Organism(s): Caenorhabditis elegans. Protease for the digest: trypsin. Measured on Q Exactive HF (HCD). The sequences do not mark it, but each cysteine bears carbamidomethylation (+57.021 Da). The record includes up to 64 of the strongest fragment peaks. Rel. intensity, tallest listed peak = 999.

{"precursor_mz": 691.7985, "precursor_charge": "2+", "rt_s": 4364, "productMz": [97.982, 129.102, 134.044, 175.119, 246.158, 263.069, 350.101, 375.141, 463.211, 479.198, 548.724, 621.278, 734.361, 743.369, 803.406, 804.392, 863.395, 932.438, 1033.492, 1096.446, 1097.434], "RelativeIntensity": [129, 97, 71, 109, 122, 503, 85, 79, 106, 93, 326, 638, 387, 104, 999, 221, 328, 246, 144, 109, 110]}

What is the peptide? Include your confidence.
M(+15.99)DSTEPPFSEAR
ID confidence: 0.99

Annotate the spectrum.
175.12 y1; 246.16 y2; 263.07 b2; 350.10 b3; 803.41 y7; 932.44 y8; 1033.49 y9

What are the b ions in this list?
b2 and b3.

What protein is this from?
Elongation factor 1-alpha (eef-1A.1, P53013), residues 155 to 166.